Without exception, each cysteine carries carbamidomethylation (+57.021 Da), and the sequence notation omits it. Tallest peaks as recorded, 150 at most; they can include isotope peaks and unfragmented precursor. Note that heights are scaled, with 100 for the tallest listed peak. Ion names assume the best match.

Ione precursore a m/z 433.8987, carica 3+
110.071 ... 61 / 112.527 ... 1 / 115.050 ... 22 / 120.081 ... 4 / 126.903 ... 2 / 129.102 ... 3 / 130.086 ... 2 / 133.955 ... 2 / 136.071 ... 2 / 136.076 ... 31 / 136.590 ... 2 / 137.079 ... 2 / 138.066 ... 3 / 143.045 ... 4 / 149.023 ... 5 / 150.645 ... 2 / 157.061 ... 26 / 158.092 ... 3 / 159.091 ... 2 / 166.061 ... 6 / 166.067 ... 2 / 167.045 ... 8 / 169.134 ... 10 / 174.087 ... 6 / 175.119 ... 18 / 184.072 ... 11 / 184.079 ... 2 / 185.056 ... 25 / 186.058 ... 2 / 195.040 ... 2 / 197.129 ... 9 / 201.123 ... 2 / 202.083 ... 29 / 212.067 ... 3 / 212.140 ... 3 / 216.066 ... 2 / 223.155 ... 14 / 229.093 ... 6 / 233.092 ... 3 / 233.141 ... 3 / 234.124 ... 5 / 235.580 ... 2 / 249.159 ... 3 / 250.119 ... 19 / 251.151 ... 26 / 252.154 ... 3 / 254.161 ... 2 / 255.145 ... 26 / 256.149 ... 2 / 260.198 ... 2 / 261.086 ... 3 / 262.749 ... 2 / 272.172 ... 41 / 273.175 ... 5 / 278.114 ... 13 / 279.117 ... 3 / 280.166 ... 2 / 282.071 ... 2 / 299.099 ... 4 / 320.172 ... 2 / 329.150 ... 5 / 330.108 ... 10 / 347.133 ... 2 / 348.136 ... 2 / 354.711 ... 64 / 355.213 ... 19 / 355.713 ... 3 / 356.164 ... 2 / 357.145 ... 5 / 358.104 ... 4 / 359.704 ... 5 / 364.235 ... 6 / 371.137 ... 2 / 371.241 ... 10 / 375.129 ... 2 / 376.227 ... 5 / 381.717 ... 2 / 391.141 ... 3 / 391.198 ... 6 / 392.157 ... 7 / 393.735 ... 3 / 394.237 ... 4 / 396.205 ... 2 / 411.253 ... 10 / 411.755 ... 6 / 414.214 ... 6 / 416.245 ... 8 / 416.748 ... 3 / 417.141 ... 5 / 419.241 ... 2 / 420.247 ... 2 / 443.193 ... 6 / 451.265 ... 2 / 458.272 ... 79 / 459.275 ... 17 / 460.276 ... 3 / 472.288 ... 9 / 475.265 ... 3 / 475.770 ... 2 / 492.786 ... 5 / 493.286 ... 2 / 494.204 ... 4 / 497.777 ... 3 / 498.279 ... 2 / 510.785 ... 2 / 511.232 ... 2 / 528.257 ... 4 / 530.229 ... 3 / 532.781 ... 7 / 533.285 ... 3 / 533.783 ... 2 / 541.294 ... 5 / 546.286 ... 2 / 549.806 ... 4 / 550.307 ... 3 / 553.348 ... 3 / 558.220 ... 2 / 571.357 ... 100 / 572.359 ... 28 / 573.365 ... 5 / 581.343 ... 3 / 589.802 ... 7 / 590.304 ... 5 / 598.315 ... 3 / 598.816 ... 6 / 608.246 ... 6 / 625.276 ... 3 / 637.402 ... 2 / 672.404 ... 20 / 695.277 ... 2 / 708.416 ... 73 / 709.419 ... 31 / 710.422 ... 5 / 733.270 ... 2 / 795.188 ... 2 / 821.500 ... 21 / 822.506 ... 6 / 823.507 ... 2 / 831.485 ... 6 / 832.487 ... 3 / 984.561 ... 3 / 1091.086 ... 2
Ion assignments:
110.071,immonium H
136.076,immonium Y
136.590,y2++
137.079,immonium Y isotope
158.092,y1-NH3
169.134,int VP-CO
174.087,a2
175.119,y1
184.072,b2-H2O
185.056,b2-NH3
186.058,b2-NH3 isotope
197.129,int VP
201.123,int LS
202.083,b2
223.155,int LH-CO
229.093,int NN
250.119,int NY-CO
251.151,int LH
252.154,int LH isotope
254.161,y2-H2O
255.145,y2-NH3
256.149,y2-NH3 isotope
272.172,y2
273.175,y2 isotope
278.114,int NY
279.117,int NY isotope
299.099,b3-NH3
354.711,y6++
355.213,y6++ isotope
355.713,y6++ 2nd isotope
356.164,b6-H2O++
364.235,int LHL
371.241,y3
391.198,int NYL
392.157,int NNY
411.253,y7++
411.755,y7++ isotope
414.214,int YLH
451.265,int LHLS
458.272,y4
459.275,y4 isotope
460.276,y4 2nd isotope
492.786,y8++
493.286,y8++ isotope
528.257,int NYLH
541.294,y9-NH3++
549.806,y9++
550.307,y9++ isotope
553.348,y5-H2O
571.357,y5
572.359,y5 isotope
573.365,y5 2nd isotope
598.315,y10-NH3++
708.416,y6
709.419,y6 isotope
710.422,y6 2nd isotope
821.500,y7
822.506,y7 isotope
823.507,y7 2nd isotope
984.561,y8
Top candidate: SNNYLHLSVPR [near certain]
Calculated mass: 1298.6731 Da | Matched intensity: 73% | Bond coverage: 9 of 10 | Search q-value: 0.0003 | Protein match: Complement C3 (C3, Q2UVX4) | Residues: 450-460 | Protein's organism: Bos taurus | Order taken from the database: S1-N2

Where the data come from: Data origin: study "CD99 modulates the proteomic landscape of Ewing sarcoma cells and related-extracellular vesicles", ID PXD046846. Origin (species): Homo sapiens. Proteins were subjected to digestion with trypsin. Recorded on Q Exactive.